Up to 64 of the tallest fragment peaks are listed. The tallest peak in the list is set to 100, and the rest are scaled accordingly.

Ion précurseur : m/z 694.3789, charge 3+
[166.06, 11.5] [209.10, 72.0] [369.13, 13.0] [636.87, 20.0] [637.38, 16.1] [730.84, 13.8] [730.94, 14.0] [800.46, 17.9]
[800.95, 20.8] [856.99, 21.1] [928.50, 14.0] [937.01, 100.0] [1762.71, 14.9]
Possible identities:
  AHC[Carbamidomethyl]LLVDFLHQVGLFRR - 0.90
PTMs: carbamidomethylation on C3 | Molecular formula: C95H149N29O22S | Error: -0.2 ppm | Matched intensity: 80% | Backbone bonds with an ion: 4 of 16 | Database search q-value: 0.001 | Source protein: Nuclear pore complex protein Nup133 (Nup133, Q8R0G9) | Position in protein: 606-622
Labelled peaks:
[166.06, 11.5] [unknown] [209.10, 72.0] [b2] [369.13, 13.0] [b3] [636.87, 20.0] [y10^2] [637.38, 16.1] [unknown] [730.84, 13.8] [unknown] [730.94, 14.0] [unknown] [800.46, 17.9] [y13^2]
[800.95, 20.8] [y13^2 iso1] [856.99, 21.1] [y14^2] [928.50, 14.0] [y15-NH3^2] [937.01, 100.0] [y15^2] [1762.71, 14.9] [unknown]

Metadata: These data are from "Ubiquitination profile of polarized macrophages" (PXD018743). The biological source of the sample is Mus musculus. Experimental condition: material: macrophages; treatment: lipopolysaccharide; extract: K-ε-GG ubiquitin remnant peptide enrichment. enzyme=trypsin. Acquired on Q Exactive with HCD.